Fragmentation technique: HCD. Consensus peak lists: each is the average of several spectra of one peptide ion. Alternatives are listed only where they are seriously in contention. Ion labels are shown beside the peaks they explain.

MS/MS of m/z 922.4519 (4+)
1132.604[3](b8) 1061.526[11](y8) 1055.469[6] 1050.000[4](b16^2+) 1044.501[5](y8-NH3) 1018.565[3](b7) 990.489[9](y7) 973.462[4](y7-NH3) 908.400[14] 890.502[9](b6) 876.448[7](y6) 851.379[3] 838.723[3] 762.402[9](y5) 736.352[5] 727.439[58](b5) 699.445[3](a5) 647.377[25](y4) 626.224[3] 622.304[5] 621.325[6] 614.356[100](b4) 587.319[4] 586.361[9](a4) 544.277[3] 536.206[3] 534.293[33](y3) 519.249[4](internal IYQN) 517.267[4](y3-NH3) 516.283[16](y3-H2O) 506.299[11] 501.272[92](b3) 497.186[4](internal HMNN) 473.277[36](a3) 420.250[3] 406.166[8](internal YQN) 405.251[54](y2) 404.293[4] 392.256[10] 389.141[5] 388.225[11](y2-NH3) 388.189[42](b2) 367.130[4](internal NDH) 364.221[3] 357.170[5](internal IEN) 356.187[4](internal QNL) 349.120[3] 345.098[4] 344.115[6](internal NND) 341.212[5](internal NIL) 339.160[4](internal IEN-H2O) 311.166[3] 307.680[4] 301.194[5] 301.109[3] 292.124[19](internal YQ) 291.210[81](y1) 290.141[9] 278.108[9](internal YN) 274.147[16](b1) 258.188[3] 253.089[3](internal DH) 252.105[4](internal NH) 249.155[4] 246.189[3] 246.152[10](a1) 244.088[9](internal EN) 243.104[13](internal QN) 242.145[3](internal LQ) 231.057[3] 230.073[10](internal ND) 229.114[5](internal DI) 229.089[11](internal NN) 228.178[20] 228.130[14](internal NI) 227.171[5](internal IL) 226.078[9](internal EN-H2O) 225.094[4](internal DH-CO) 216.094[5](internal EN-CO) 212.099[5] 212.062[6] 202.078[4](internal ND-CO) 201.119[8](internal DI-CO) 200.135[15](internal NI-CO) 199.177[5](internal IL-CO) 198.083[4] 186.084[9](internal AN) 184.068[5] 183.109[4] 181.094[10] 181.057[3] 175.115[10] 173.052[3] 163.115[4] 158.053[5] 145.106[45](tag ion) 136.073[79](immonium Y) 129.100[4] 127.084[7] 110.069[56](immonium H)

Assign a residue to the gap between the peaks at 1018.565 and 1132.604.
Taking the difference yields 114.039, in agreement with asparagine (N), residue mass 114.043.

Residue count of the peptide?
Number of residues: 28.

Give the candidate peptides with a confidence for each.
(+144.10)-ENILIYQNLQNDHMNNHYNIANNDIENK(+144.10)
Reliability: 0.99

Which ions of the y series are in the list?
y1, y2, y3, y4, y5, y6, y7 and y8.

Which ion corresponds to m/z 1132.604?
At m/z 1132.604 the ion is b8, which denotes the first 8 residues (ENILIYQN), charge 1+.

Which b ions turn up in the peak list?
b1, b2, b3, b4, b5, b6, b7, b8 and b16.